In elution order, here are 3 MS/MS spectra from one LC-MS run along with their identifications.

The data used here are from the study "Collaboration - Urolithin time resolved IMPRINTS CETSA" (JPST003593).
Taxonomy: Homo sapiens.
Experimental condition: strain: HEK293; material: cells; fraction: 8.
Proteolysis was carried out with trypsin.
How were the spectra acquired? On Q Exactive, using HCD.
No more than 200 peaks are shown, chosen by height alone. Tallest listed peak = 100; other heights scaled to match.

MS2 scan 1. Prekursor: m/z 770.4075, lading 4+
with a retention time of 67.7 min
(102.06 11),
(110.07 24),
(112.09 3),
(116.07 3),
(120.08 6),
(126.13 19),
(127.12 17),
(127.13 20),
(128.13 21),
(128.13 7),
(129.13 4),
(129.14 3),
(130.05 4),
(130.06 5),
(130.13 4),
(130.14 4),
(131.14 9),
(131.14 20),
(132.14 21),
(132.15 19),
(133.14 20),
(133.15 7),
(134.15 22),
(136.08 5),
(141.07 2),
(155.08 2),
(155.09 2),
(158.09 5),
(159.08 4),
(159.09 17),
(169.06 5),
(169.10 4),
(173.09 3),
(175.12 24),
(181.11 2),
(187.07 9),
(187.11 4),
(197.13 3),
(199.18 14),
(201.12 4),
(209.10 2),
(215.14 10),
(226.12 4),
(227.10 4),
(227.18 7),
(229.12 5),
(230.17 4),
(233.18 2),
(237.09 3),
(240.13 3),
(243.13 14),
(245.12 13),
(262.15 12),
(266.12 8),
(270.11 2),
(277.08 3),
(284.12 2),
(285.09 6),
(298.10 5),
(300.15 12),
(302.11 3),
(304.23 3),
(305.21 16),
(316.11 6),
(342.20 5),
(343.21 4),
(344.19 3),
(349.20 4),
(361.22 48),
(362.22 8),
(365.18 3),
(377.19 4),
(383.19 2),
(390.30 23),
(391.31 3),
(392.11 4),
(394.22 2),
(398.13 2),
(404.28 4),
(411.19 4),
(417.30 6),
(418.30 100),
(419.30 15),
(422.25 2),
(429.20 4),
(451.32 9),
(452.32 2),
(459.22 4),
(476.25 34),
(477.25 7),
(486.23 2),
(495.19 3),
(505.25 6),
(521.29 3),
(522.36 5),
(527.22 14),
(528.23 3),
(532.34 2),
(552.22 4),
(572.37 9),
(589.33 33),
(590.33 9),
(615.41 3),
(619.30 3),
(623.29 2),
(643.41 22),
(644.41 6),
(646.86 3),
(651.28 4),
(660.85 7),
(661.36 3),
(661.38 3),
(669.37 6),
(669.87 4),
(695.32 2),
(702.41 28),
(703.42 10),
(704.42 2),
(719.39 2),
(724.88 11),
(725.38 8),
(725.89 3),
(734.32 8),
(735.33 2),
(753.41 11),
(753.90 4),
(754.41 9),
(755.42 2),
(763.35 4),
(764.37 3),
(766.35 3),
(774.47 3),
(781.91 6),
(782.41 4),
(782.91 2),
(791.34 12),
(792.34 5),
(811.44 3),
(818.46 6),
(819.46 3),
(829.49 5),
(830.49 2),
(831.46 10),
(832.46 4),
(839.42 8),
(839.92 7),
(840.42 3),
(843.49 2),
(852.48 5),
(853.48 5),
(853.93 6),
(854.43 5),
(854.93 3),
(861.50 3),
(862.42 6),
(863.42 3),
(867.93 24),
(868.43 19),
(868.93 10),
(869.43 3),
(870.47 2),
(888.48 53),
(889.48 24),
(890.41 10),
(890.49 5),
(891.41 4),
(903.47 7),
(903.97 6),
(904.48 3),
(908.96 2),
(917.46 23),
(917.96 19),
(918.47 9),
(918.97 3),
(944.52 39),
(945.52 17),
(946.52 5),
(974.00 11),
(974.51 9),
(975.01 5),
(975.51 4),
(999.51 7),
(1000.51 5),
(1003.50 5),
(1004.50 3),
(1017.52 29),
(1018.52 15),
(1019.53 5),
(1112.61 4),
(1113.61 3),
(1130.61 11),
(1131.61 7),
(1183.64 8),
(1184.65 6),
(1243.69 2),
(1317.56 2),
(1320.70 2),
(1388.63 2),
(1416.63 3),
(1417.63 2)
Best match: (+304.21)-LPGAWDPAAHQGGN(+0.98)GVLLEGELIDVSR at M+2 (90%)
Formula: C130[13C]7H215N35[15N]2O43; Intensity explained: 81%; Source protein: Arpin (ARPIN, Q7Z6K5); Position in protein: 20-46
Marked peaks: 102.06 [imm. E] | 110.07 [imm. H] | 112.09 [imm. R-NH3] | 126.13 [reporter ion] | 127.12 [reporter ion] | 127.13 [reporter ion] | 128.13 [reporter ion] | 128.13 [reporter ion] | 129.13 [reporter ion] | 129.14 [reporter ion] | 130.13 [reporter ion] | 130.14 [reporter ion] | 131.14 [reporter ion] | 131.14 [reporter ion] | 132.14 [reporter ion] | 132.15 [reporter ion] | 133.14 [reporter ion] | 133.15 [reporter ion] | 134.15 [reporter ion] | 155.08 [PG internal] | 158.09 [y1-NH3] | 159.08 [EG-CO internal] | 159.09 [imm. W] | 169.06 [EG-H2O internal] | 169.10 [PA internal] | 175.12 [y1] | 181.11 [AH-CO internal] | 187.07 [EG internal] | 187.11 [VS internal] | 199.18 [LL-CO internal] | 201.12 [ID-CO internal] | 209.10 [AH internal] | 215.14 [LE-CO internal] | 226.12 [PGA internal] | 227.18 [LL internal] | 229.12 [ID internal] | 240.13 [PAA internal] | 243.13 [LE internal] | 245.12 [y2-NH3] | 262.15 [y2] | 266.12 [HQ internal] | 284.12 [DPA internal] | 298.10 [EGE-H2O internal] | 300.15 [LEG internal] | 302.11 [WD internal] | 305.21 [whole tag] | 316.11 [EGE internal] | 342.20 [LID internal] | 343.21 [y3-H2O] | 344.19 [y3-NH3] | 361.22 [y3] | 362.22 [y3 isotope] | 377.19 [PAAH internal] | 390.30 [a1] | 391.31 [a1 isotope] | 418.30 [b1] | 419.30 [b1 isotope] | 429.20 [LEGE internal] | 459.22 [y4-NH3] | 476.25 [y4] | 477.25 [y4 isotope] | 505.25 [PAAHQ internal] | 527.22 [PGAWD internal] | 528.23 [PGAWD internal isotope] | 572.37 [b3] | 589.33 [y5] | 590.33 [y5 isotope] | 615.41 [a4] | 643.41 [b4] | 644.41 [b4 isotope] | 660.85 [b10++] | 661.36 [b10++ isotope] | 702.41 [y6] | 703.42 [y6 isotope] | 704.42 [y6 2nd isotope] | 724.88 [b11++] | 725.38 [b11++ isotope] | 725.89 [b11++ 2nd isotope] | 781.91 [b13++] | 782.41 [b13++ isotope] | 782.91 [b13++ 2nd isotope] | 829.49 [b5] | 830.49 [b5 isotope] | 831.46 [y7] | 832.46 [y7 isotope] | 839.42 [b14++] | 839.92 [b14++ isotope] | 840.42 [b14++ 2nd isotope] | 867.93 [b15++] | 868.43 [b15++ isotope] | 868.93 [b15++ 2nd isotope] | 869.43 [b15++ 3rd isotope] | 870.47 [y8-H2O] | 888.48 [y8] | 889.48 [y8 isotope] | 890.49 [y8 2nd isotope] | 908.96 [b16-NH3++] | 917.46 [b16++] | 917.96 [b16++ isotope] | 918.47 [b16++ 2nd isotope] | 918.97 [b16++ 3rd isotope] | 944.52 [b6] | 945.52 [b6 isotope] | 946.52 [b6 2nd isotope] | 974.00 [b17++] | 974.51 [b17++ isotope] | 975.01 [b17++ 2nd isotope] | 975.51 [b17++ 3rd isotope] | 999.51 [y9-H2O] | 1000.51 [y9-H2O isotope] | 1017.52 [y9] | 1018.52 [y9 isotope] | 1019.53 [y9 2nd isotope] | 1112.61 [b8] | 1113.61 [b8 isotope] | 1130.61 [y10] | 1131.61 [y10 isotope] | 1183.64 [b9] | 1184.65 [b9 isotope] | 1243.69 [y11] | 1320.70 [b10]

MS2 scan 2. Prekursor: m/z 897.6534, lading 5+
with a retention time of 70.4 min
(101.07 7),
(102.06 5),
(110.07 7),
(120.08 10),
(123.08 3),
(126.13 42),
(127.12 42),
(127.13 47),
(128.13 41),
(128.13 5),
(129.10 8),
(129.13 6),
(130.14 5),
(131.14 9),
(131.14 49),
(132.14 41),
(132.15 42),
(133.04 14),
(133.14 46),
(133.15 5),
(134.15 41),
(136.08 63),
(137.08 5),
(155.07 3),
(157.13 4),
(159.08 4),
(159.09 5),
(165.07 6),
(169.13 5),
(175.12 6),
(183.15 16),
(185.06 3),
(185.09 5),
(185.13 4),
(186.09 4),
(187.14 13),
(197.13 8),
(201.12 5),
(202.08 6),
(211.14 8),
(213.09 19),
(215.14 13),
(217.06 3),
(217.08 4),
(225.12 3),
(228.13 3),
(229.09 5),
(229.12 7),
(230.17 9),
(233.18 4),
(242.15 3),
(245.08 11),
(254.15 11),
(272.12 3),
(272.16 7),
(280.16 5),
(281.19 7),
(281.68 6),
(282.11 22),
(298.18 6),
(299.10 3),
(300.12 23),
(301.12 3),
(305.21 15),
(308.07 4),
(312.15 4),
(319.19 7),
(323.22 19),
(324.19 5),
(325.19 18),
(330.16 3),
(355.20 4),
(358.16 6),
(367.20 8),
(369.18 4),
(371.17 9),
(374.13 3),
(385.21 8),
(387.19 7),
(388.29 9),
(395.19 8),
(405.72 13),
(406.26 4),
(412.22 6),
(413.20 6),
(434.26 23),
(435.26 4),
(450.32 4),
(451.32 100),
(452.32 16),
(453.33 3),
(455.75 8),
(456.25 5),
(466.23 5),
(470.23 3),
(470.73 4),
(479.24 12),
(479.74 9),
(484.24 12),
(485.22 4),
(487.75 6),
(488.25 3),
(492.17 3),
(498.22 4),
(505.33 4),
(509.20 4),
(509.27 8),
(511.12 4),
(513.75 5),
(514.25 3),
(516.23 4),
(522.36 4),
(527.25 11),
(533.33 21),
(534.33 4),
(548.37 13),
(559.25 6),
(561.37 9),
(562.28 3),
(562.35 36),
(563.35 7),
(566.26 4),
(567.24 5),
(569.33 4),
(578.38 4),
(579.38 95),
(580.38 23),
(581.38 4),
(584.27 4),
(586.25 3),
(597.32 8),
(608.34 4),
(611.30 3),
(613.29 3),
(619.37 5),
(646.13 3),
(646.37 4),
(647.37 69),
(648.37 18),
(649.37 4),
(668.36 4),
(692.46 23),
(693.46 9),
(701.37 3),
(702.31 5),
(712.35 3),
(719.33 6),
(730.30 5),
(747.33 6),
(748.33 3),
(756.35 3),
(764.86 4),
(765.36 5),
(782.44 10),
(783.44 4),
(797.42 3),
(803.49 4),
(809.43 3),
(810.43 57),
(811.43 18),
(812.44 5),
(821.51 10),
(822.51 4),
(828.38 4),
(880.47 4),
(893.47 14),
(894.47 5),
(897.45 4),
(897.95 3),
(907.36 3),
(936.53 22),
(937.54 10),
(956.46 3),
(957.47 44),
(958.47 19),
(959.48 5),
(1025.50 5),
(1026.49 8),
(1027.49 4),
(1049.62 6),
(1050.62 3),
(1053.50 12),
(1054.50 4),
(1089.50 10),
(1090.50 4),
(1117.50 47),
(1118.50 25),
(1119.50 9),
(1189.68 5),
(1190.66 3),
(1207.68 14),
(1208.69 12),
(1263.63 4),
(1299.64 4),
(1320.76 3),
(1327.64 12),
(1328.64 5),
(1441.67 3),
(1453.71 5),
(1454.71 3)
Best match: (+304.21)-EVNYM(+15.99)C(+57.02)PLNSDGYPDSLALANNSTLTIGTIDEIQK(+304.21) at M+3 (85%)
Formula: C181[13C]14H312N44[15N]4O67S2; Intensity explained: 80%; Source protein: DNA damage-binding protein 1 (DDB1, Q16531); Position in protein: 675-709
Marked peaks: 101.07 [imm. Q] | 102.06 [imm. E] | 126.13 [reporter ion] | 127.12 [reporter ion] | 127.13 [reporter ion] | 128.13 [reporter ion] | 128.13 [reporter ion] | 129.13 [reporter ion] | 130.14 [reporter ion] | 131.14 [reporter ion] | 131.14 [reporter ion] | 132.14 [reporter ion] | 132.15 [reporter ion] | 133.04 [imm. C(cam)] | 133.14 [reporter ion] | 133.15 [reporter ion] | 134.15 [reporter ion] | 136.08 [imm. Y] | 137.08 [imm. Y isotope] | 157.13 [LA-CO internal] | 159.08 [GT internal] | 183.15 [PL-CO internal] | 185.09 [PD-CO internal] | 185.13 [LA internal] | 186.09 [AN internal] | 187.14 [TL-CO internal] | 197.13 [TL-H2O internal] | 201.12 [SL internal] | 202.08 [NS internal] | 211.14 [PL internal] | 213.09 [PD internal] | 215.14 [TL internal] | 217.08 [DE-CO internal] | 228.13 [LN internal] | 229.09 [NN internal] | 229.12 [ID internal] | 242.15 [IQ internal] | 245.08 [DE internal] | 254.15 [SLA-H2O internal] | 272.16 [SLA internal] | 281.68 [y2-NH3++] | 282.11 [PDS-H2O internal] | 300.12 [PDS internal] | 301.12 [PDS internal isotope] | 305.21 [whole tag] | 308.07 [M(+15.99)C(+57.02) internal] | 312.15 [TID-H2O internal] | 325.19 [PLN internal] | 330.16 [TID internal] | 358.16 [IDE internal] | 371.17 [C(+57.02)PL internal] | 374.13 [NSDG internal] | 387.19 [DSLA internal] | 406.26 [a1] | 412.22 [PLNS internal] | 413.20 [PDSL internal] | 434.26 [b1] | 435.26 [b1 isotope] | 451.32 [y1] | 452.32 [y1 isotope] | 453.33 [y1 2nd isotope] | 484.24 [PDSLA internal] | 485.22 [C(+57.02)PLN internal] | 505.33 [a2] | 527.25 [PLNSD internal] | 533.33 [b2] | 534.33 [b2 isotope] | 561.37 [y2-H2O] | 562.35 [y2-NH3] | 563.35 [y2-NH3 isotope] | 579.38 [y2] | 580.38 [y2 isotope] | 581.38 [y2 2nd isotope] | 584.27 [PLNSDG internal] | 597.32 [PDSLAL internal] | 619.37 [a3] | 647.37 [b3] | 648.37 [b3 isotope] | 649.37 [b3 2nd isotope] | 692.46 [y3] | 693.46 [y3 isotope] | 782.44 [a4] | 783.44 [a4 isotope] | 803.49 [y4-H2O] | 810.43 [b4] | 811.43 [b4 isotope] | 812.44 [b4 2nd isotope] | 821.51 [y4] | 822.51 [y4 isotope] | 893.47 [b5-CH4SO] | 894.47 [b5-CH4SO isotope] | 936.53 [y5] | 937.54 [y5 isotope] | 957.47 [b5] | 958.47 [b5 isotope] | 959.48 [b5 2nd isotope] | 1049.62 [y6] | 1050.62 [y6 isotope] | 1053.50 [b6-CH4SO] | 1054.50 [b6-CH4SO isotope] | 1089.50 [a6] | 1090.50 [a6 isotope] | 1117.50 [b6] | 1118.50 [b6 isotope] | 1119.50 [b6 2nd isotope] | 1189.68 [y8-H2O] | 1190.66 [y8-NH3] | 1207.68 [y8] | 1208.69 [y8 isotope] | 1263.63 [b8-CH4SO] | 1299.64 [a8] | 1320.76 [y9] | 1327.64 [b8] | 1328.64 [b8 isotope] | 1441.67 [b9]

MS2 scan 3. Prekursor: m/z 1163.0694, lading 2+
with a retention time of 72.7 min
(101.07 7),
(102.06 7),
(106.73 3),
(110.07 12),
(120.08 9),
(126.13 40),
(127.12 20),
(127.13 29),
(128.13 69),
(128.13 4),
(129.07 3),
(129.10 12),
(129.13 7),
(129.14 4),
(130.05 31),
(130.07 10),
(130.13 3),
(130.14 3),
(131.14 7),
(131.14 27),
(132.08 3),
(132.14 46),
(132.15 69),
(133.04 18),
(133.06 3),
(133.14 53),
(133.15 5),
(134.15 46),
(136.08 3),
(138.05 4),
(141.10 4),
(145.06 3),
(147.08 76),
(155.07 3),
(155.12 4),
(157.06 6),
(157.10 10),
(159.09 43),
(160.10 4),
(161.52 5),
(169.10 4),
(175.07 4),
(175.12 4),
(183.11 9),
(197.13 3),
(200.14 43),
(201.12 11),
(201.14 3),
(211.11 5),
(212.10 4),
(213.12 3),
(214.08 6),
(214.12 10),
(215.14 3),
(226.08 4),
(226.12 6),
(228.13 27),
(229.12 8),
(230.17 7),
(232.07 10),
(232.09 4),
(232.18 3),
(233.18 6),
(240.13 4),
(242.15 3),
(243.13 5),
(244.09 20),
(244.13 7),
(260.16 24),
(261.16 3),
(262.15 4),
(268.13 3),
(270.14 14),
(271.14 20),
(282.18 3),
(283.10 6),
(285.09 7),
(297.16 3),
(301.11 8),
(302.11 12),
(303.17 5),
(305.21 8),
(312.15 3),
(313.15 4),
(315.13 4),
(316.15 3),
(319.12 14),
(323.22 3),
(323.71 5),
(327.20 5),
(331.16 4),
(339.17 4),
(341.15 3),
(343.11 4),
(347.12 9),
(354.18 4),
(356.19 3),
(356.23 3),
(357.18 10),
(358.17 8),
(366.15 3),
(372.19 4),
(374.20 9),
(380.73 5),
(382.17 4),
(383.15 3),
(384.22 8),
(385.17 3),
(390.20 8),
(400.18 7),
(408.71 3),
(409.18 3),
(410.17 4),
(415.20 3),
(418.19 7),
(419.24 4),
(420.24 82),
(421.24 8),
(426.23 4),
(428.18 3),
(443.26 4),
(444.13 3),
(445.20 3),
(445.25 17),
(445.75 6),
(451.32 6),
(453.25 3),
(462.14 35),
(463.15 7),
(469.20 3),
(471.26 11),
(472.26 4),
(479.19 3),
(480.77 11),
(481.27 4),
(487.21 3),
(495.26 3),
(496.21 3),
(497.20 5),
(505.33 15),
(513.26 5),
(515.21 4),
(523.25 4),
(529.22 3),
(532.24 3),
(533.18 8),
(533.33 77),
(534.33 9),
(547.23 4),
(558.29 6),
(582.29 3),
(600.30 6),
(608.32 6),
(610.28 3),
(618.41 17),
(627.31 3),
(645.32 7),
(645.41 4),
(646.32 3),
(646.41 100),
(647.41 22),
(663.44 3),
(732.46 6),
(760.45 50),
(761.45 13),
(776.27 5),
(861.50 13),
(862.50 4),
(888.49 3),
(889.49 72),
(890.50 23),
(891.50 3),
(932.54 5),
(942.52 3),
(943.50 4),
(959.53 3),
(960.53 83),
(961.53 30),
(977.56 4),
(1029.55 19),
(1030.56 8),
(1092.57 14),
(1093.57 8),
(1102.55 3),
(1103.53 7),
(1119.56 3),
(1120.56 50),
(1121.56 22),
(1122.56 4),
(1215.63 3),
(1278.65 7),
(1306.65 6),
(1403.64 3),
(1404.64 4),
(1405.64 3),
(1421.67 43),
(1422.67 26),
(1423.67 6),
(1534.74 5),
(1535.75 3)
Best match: (+304.21)-DLINEAC(+57.02)WDISSSGVNLQ (99%)
Formula: C93[13C]7H158N24[15N]2O35S; Intensity explained: 79%; Source protein: Proliferating cell nuclear antigen (PCNA, P12004); Position in protein: 21-38; Specificity: one end was not made by the enzyme
Marked peaks: 101.07 [imm. Q] | 102.06 [imm. E] | 126.13 [reporter ion] | 127.12 [reporter ion] | 127.13 [reporter ion] | 128.13 [reporter ion] | 128.13 [reporter ion] | 129.07 [y1-H2O] | 129.10 [GV-CO internal] | 129.13 [reporter ion] | 129.14 [reporter ion] | 130.13 [reporter ion] | 130.14 [reporter ion] | 131.14 [reporter ion] | 131.14 [reporter ion] | 132.14 [reporter ion] | 132.15 [reporter ion] | 133.04 [imm. C(cam)] | 133.14 [reporter ion] | 133.15 [reporter ion] | 134.15 [reporter ion] | 145.06 [SG internal] | 147.08 [y1] | 157.06 [SS-H2O internal] | 157.10 [GV internal] | 159.09 [imm. W] | 160.10 [imm. W isotope] | 175.07 [SS internal] | 183.11 [IS-H2O internal] | 200.14 [IN-CO internal] | 201.12 [IS internal] | 201.14 [IN-CO internal isotope] | 214.08 [SSG-H2O internal] | 214.12 [VN internal] | 226.08 [NE-H2O internal] | 226.12 [SGV-H2O internal] | 228.13 [IN internal] | 229.12 [DI internal] | 232.07 [AC(+57.02) internal] | 232.09 [SSG internal] | 242.15 [y2-H2O] | 243.13 [y2-NH3] | 244.09 [NE internal] | 244.13 [SGV internal] | 260.16 [y2] | 261.16 [y2 isotope] | 271.14 [GVN internal] | 302.11 [WD internal] | 305.21 [whole tag] | 315.13 [NEA internal] | 316.15 [DIS internal] | 319.12 [SSSG internal] | 327.20 [VNL internal] | 331.16 [SSGV internal] | 347.12 [C(+57.02)W internal] | 356.19 [y3-H2O] | 357.18 [y3-NH3] | 358.17 [SGVN internal] | 374.20 [y3] | 384.22 [GVNL internal] | 415.20 [WDI internal] | 420.24 [b1] | 421.24 [b1 isotope] | 462.14 [C(+57.02)WD internal] | 463.15 [C(+57.02)WD internal isotope] | 505.33 [a2] | 513.26 [y5-NH3] | 533.18 [AC(+57.02)WD internal] | 533.33 [b2] | 534.33 [b2 isotope] | 600.30 [y6-NH3] | 618.41 [a3] | 646.41 [b3] | 647.41 [b3 isotope] | 732.46 [a4] | 760.45 [b4] | 761.45 [b4 isotope] | 861.50 [a5] | 862.50 [a5 isotope] | 889.49 [b5] | 890.50 [b5 isotope] | 891.50 [b5 2nd isotope] | 932.54 [a6] | 942.52 [b6-H2O] | 943.50 [b6-NH3] | 960.53 [b6] | 961.53 [b6 isotope] | 1092.57 [a7] | 1093.57 [a7 isotope] | 1102.55 [b7-H2O] | 1103.53 [b7-NH3] | 1120.56 [b7] | 1121.56 [b7 isotope] | 1122.56 [b7 2nd isotope] | 1278.65 [a8] | 1306.65 [b8] | 1404.64 [b9-NH3] | 1405.64 [b9-NH3 isotope] | 1421.67 [b9] | 1422.67 [b9 isotope] | 1423.67 [b9 2nd isotope] | 1534.74 [b10] | 1535.75 [b10 isotope]